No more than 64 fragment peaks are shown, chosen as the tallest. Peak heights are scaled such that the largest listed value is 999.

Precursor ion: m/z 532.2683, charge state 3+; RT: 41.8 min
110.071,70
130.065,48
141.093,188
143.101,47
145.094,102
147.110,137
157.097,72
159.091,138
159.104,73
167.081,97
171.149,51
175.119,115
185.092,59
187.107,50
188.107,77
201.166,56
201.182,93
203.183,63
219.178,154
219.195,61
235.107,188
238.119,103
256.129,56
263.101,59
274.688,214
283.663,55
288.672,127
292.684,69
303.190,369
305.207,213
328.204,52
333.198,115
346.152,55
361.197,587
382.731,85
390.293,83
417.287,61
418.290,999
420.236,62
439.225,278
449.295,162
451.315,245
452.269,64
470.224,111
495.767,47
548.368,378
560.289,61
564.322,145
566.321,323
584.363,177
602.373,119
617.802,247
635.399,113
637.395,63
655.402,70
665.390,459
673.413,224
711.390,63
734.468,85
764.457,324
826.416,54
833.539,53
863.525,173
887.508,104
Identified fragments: 175.119 y1 | 361.197 y2 | 288.672 b2++ | 439.225 b4++ | 495.767 b5++ | 560.289 b6++ | 617.802 b7++ | 159.091 Imm-W
Candidate: (+304.21)-RDWDLEDWR
Chance of being right: 99%
Precursor mass error: -0.7 ppm
Cleavages seen: 6 of 8
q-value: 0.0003
Protein's organism: Penaeus vannamei
Residues the ladder does not order: R1-D2, W3-D4

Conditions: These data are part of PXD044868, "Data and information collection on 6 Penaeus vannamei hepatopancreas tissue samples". Species sampled: Penaeus vannamei. Sample details: material: hepatopancreas; treatment: white spot syndrome virus infection; time: 12 h post infection. Peptides were generated by digestion with trypsin. The mass spectrometer was Q Exactive HF.